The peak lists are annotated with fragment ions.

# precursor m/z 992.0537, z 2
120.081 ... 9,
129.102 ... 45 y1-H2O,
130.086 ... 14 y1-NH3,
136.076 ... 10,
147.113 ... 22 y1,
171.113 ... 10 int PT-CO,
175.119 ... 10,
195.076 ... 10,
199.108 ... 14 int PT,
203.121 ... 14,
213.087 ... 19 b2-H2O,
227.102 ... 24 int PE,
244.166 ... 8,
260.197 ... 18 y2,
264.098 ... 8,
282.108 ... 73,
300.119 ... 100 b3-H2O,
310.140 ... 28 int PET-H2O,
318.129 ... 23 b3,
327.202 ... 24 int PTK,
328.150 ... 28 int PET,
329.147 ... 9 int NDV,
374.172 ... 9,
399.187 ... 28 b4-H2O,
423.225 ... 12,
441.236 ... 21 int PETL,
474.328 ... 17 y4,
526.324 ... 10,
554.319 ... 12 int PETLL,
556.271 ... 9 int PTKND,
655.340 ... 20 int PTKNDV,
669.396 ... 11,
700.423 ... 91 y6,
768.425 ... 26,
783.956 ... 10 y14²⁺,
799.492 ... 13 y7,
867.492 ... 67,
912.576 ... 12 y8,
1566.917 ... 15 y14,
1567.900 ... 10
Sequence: (ac)-STSVPTKNDVLVPETLLK
Match probability: 0.90
Modifications: acetylation on the N-terminus; Formula: C88H151N21O30; Mass error: -0.4 ppm; Explained intensity: 69%; Cleavages seen: 8 of 17; Protein: Large ribosomal subunit protein uL30 (rpl-7, Q7SBD5); Residues: 2-19; Precursor neutral mass: 1982.093 Da; Order taken from the database: S1-S3, P5-V10, P13-E14, T15-L16

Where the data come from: The sample was obtained from Neurospora crassa. Conditions of this sample: strain: FGSC 2489; genotype: wild type; medium: Vogel's salts, pre-grown on 2% sucrose; treatment: glucomannodextrins; dose: 2 mM; time: 2 minute. Peptides were produced with trypsin as the protease. Instrument: Q Exactive.